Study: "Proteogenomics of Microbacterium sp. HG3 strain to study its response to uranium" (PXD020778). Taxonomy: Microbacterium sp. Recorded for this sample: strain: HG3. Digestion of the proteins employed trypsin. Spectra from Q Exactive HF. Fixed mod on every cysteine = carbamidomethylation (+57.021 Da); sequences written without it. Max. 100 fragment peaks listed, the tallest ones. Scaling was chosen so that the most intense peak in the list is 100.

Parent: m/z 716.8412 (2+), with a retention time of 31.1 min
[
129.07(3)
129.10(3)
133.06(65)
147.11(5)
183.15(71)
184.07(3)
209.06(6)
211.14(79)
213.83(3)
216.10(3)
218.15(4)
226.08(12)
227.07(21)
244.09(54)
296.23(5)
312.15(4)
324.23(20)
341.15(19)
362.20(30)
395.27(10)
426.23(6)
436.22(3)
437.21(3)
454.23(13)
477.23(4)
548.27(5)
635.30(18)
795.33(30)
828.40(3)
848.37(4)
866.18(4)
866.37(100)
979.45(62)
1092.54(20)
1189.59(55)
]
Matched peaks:
129.10	y1-H2O
147.11	y1
183.15	internal PL-CO
211.14	internal PL
216.10	a2
218.15	y2
226.08	b2-H2O
227.07	b2-NH3
244.09	b2
324.23	internal PLI
341.15	b3
362.20	y4
395.27	internal PLIA
426.23	a4
436.22	b4-H2O
437.21	b4-NH3
454.23	b4
477.23	y5
548.27	y6
635.30	y7
795.33	y8
866.37	y9
979.45	y10
1092.54	y11
1189.59	y12
Match: DQPLIACSADGSAK, high
Theoretical neutral mass: 1431.6664 Da | Intensity explained: 87% | Order not fixed by the main ion series: D1-Q2, G11-S12